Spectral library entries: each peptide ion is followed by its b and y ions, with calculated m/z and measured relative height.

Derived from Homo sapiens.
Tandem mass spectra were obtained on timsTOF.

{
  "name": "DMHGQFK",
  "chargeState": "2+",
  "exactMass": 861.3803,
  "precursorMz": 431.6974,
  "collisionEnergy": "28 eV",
  "MZ": [294.18,384.13,422.24,441.16,479.26,569.21,616.32,716.28],
  "i": [31,42,29,100,52,28,28,32],
  "label": ["y2","b3","y3","b4","y4","b5","y5","b6"]
}

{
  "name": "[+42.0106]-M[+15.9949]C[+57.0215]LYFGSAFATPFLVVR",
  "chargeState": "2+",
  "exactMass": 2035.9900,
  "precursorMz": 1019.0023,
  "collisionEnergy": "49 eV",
  "MZ": [274.19,486.34,730.46,831.51,902.55,1049.61,1120.65,1207.68,1264.70],
  "i": [100,65,21,99,31,84,10,62,79],
  "label": ["y2","y4","y6","y7","y8","y9","y10","y11","y12"]
}

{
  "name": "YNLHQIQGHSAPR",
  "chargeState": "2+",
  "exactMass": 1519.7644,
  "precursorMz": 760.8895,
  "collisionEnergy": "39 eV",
  "MZ": [624.32,656.32,752.38,769.40,993.52,1091.54,1130.58],
  "i": [100,25,70,29,60,9,60],
  "label": ["y6","b5","y7","b6","y9","b9","y10"]
}

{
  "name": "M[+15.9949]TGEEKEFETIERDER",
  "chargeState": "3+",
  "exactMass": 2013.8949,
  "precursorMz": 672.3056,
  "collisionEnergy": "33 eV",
  "MZ": [304.16,419.19,459.74,524.26,662.31,704.33,726.36,790.88,855.40,856.38,883.91],
  "i": [100,47,76,48,87,18,40,69,86,51,41],
  "label": ["y2","y3","y7++","y8++","y10++","y5","y11++","y12++","y13++","b14++","y14++"]
}

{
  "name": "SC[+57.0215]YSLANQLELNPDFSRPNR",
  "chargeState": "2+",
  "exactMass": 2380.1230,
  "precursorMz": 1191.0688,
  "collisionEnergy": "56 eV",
  "MZ": [386.21,542.32,629.35,776.42,796.33,1102.54],
  "i": [100,98,72,80,55,62],
  "label": ["y3","y4","y5","y6","b7","y9"]
}